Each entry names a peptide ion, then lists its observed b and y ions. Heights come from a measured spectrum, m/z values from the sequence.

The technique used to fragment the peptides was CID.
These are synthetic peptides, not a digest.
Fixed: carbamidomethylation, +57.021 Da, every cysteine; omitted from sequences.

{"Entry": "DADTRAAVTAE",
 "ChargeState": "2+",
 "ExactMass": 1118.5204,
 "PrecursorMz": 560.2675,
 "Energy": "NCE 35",
 "masses": [219.098,302.098,320.145,403.146,419.214,451.222,467.235,486.741,490.251,502.754,630.284,701.321,717.389,800.390,818.437,901.437,933.464,972.474],
 "heights": [12.0,3.0,38.0,1.0,18.0,7.0,1.0,30.0,2.0,2.0,4.0,26.0,2.0,100.0,3.0,29.0,3.0,19.0],
 "label": ["y_2","b_3","y_3","b_4","y_4","b_9 2+","y_9 2+","b_10 2+","y_5","y_10 2+","b_6","b_7","y_7","b_8","y_8","b_9","y_9","b_10"]}

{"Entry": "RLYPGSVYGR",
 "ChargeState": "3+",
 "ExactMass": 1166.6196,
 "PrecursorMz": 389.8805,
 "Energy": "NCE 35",
 "masses": [175.119,198.106,217.132,232.140,247.640,265.658,270.192,291.156,294.169,319.666,337.685,368.193,395.204,433.256,449.725,468.751,494.272,497.261,506.267,581.304,587.330,674.362,773.430],
 "heights": [38.8,6.1,14.3,24.5,14.3,4.1,6.1,12.2,8.2,16.3,22.4,28.6,100.0,46.9,6.1,32.6,14.3,12.2,16.3,4.1,12.2,18.4,6.1],
 "label": ["y_1","y_3 2+","b_3 2+","y_2","y_4 2+","b_4 2+","b_2","y_5 2+","b_5 2+","y_6 2+","b_6 2+","y_7 2+","y_3","b_3","y_8 2+","b_8 2+","y_4","b_9 2+","y_9 2+","y_5","b_5","b_6","b_7"]}

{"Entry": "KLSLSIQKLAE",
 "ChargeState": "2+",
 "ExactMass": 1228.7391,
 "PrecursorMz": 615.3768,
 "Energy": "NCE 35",
 "masses": [219.098,242.186,294.671,329.218,332.182,351.213,442.302,449.790,451.271,460.277,506.332,529.334,541.850,551.329,588.335,642.419,701.419,770.477,788.451,898.572,901.535,988.567,1011.656,1082.693,1101.651],
 "heights": [6.0,7.0,1.0,5.0,6.0,2.0,14.0,4.0,2.0,17.0,60.0,11.0,100.0,8.0,20.0,20.0,11.0,37.0,25.0,30.0,9.0,36.0,15.0,4.0,19.0],
 "label": ["y_2","b_2","y_5 2+","b_3","y_3","y_6 2+","b_4","b_8 2+","y_8 2+","y_4","b_9 2+","b_5","b_10 2+","y_10 2+","y_5","b_6","y_6","b_7","y_7","b_8","y_8","y_9","b_9","b_10","y_10"]}

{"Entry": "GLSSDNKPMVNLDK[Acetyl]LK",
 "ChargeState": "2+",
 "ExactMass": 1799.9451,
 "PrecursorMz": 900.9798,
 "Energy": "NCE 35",
 "masses": [430.302,460.204,465.721,515.255,545.329,550.313,574.247,614.360,658.413,671.382,686.332,702.342,728.895,771.385,772.456,799.394,815.927,827.927,871.525,872.469,930.435,1002.565,1029.503,1099.618,1143.546,1227.713,1256.630,1341.756,1371.657,1456.783,1541.763,1654.847],
 "heights": [9.0,1.0,1.0,3.0,3.0,1.0,2.0,2.0,4.0,11.0,1.0,7.0,2.0,3.0,19.0,2.0,9.0,4.0,5.0,6.0,2.0,4.0,7.0,100.0,2.0,7.0,4.0,6.0,11.0,2.0,3.0,3.0],
 "label": ["y_3","b_5","b_9 2+","b_10 2+","y_4","y_9 2+","b_6","y_10 2+","y_5","y_11 2+","b_13 2+","b_7","y_12 2+","b_14 2+","y_6","b_8","y_14 2+","b_15 2+","y_7","y_15 2+","b_9","y_8","b_10","y_9","b_11","y_10","b_12","y_11","b_13","y_12","b_14","b_15"]}

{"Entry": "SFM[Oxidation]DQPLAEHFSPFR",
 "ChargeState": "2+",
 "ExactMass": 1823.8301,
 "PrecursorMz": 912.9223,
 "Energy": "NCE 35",
 "masses": [322.187,419.240,460.225,495.743,497.170,506.272,552.285,600.812,625.229,653.341,664.841,703.806,722.281,752.332,790.399,795.872,825.867,835.365,919.442,990.479,1035.445,1103.563,1172.504,1200.616,1319.573,1328.675,1406.604,1443.702,1650.726],
 "heights": [1.5,14.7,2.9,2.9,7.4,17.7,1.5,4.4,13.2,23.5,10.3,2.9,11.8,2.9,44.1,13.2,4.4,8.8,17.7,32.3,7.4,10.3,17.7,100.0,20.6,13.2,16.2,7.4,4.4],
 "label": ["y_2","y_3","y_7 2+","y_8 2+","b_4","y_4","y_9 2+","y_10 2+","b_5","y_5","y_11 2+","b_12 2+","b_6","b_13 2+","y_6","y_13 2+","b_14 2+","b_7","y_7","y_8","b_9","y_9","b_10","y_10","b_11","y_11","b_12","y_12","b_14"]}

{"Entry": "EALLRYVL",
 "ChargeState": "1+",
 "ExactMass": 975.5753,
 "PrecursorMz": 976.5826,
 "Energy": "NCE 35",
 "masses": [314.171,427.255,550.335,583.356,663.419,746.420,776.503,845.488,847.540],
 "heights": [4.0,3.0,7.0,47.0,9.0,23.0,5.0,75.0,100.0],
 "label": ["b_3","b_4","y_4","b_5","y_5","b_6","y_6","b_7","y_7"]}

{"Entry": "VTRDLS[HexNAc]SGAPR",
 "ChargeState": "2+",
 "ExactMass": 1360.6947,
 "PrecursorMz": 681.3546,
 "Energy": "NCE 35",
 "masses": [201.123,244.135,272.172,343.209,357.224,400.230,445.733,472.251,487.262,545.772,581.297,585.336,594.299,631.820,777.374,875.447,890.458,962.479,1005.485,1019.500,1090.537,1161.586,1187.590],
 "heights": [3.0,2.0,15.0,7.0,20.0,25.0,2.0,100.0,16.0,2.0,38.0,7.0,2.0,18.0,10.0,4.0,97.0,4.0,57.0,7.0,27.0,2.0,17.0],
 "label": ["b_2","y_5 2+","y_2","y_3","b_3","y_4","y_7 2+","b_4","y_5","b_9 2+","y_9 2+","b_5","b_10 2+","y_10 2+","y_6","b_6","y_7","b_7","y_8","b_8","b_9","y_9","b_10"]}

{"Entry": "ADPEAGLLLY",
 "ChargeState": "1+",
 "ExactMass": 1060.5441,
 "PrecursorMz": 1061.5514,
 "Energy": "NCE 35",
 "masses": [541.225,649.392,654.309,767.393,875.487,880.477],
 "heights": [2.0,2.0,16.0,47.0,10.0,100.0],
 "label": ["b_6","y_6","b_7","b_8","y_8","b_9"]}

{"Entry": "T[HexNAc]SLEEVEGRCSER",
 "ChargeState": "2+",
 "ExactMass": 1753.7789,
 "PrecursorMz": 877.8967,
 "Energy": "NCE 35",
 "masses": [304.162,382.677,391.194,392.166,447.198,496.733,551.224,561.254,625.775,682.317,707.325,726.320,763.336,764.347,862.404,893.389,991.447,992.458,1121.500,1204.569,1250.543,1363.627,1364.600,1451.632,1580.674],
 "heights": [2.0,18.0,7.0,2.0,2.0,39.0,23.0,100.0,4.0,22.0,4.0,19.0,2.0,76.0,1.0,1.0,1.0,15.0,4.0,9.0,1.0,2.0,3.0,3.0,34.0],
 "label": ["y_2","y_6 2+","y_3","b_2","y_7 2+","y_8 2+","y_4","y_9 2+","y_10 2+","y_11 2+","y_5","b_11 2+","b_5","y_6","b_6","y_7","b_7","y_8","y_9","b_9","y_10","y_11","b_10","b_11","b_12"]}

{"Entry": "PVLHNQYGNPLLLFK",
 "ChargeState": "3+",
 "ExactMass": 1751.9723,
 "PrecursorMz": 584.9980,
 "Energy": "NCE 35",
 "masses": [197.128,281.161,294.181,345.190,365.747,407.265,422.768,426.722,447.271,455.233,512.254,520.349,532.811,560.780,561.314,617.322,633.433,653.861,673.864,689.373,722.391,730.486,778.933,803.941,828.467,844.529,852.436,901.551,909.458,1023.501,1064.614,1306.715],
 "heights": [4.0,4.0,8.0,23.0,38.0,7.0,4.0,17.0,15.0,8.0,54.0,14.0,2.0,6.0,7.0,7.0,7.0,3.0,18.0,12.0,7.0,100.0,46.0,5.0,15.0,14.0,6.0,40.0,7.0,16.0,13.0,1.0],
 "label": ["b_2","b_5 2+","y_2","b_6 2+","y_6 2+","y_3","y_7 2+","b_7 2+","b_4","b_8 2+","b_9 2+","y_4","y_9 2+","b_10 2+","b_5","b_11 2+","y_5","y_11 2+","b_12 2+","b_6","y_12 2+","y_6","y_13 2+","b_14 2+","y_14 2+","y_7","b_7","y_8","b_8","b_9","y_9","y_11"]}

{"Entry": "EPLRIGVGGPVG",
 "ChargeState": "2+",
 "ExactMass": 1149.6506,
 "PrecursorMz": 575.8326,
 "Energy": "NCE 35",
 "masses": [227.103,272.160,329.182,340.187,383.235,386.203,406.243,411.745,440.256,462.785,485.272,488.782,496.288,511.311,538.317,542.293,609.372,655.377,666.393,765.462,811.478,822.483,879.505,924.562],
 "heights": [3.2,41.9,45.2,3.2,6.5,100.0,6.5,6.5,9.7,9.7,38.7,19.4,12.9,12.9,70.9,83.9,12.9,67.7,12.9,25.8,54.8,9.7,9.7,3.2],
 "label": ["b_2","y_3","y_4","b_3","b_7 2+","y_5","y_9 2+","b_8 2+","b_9 2+","y_10 2+","y_6","b_10 2+","b_4","y_11 2+","b_11 2+","y_7","b_5","y_8","b_6","b_7","y_9","b_8","b_9","y_10"]}

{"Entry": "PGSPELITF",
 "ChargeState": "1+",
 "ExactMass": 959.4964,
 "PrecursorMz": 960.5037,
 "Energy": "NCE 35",
 "masses": [339.166,468.209,581.293,694.377,719.397,795.425,806.429],
 "heights": [3.0,19.0,44.0,100.0,26.0,34.0,5.0],
 "label": ["b_4","b_5","b_6","b_7","y_6","b_8","y_7"]}

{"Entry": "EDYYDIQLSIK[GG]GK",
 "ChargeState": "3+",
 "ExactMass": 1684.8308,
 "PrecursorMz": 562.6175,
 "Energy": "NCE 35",
 "masses": [204.134,223.640,245.077,280.182,323.698,380.240,444.269,446.272,500.811,639.856,646.388,686.230,721.388,741.859,759.472,778.901,799.314,887.531,927.373],
 "heights": [10.0,2.0,2.0,5.0,15.0,17.0,37.0,22.0,38.0,100.0,29.0,4.0,20.0,2.0,22.0,4.0,2.0,7.0,4.0],
 "label": ["y_2","y_3 2+","b_2","y_4 2+","y_5 2+","y_6 2+","y_7 2+","y_3","y_8 2+","y_10 2+","y_5","b_5","y_11 2+","b_11 2+","y_6","y_12 2+","b_6","y_7","b_7"]}

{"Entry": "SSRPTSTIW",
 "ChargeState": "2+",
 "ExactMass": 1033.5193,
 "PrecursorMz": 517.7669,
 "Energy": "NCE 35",
 "masses": [205.097,318.181,331.172,415.722,506.261,529.273,616.305,704.361,717.353,830.437],
 "heights": [35.0,9.0,6.0,14.0,2.0,1.0,2.0,5.0,14.0,100.0],
 "label": ["y_1","y_2","b_3","b_8 2+","y_4","b_5","b_6","y_6","b_7","b_8"]}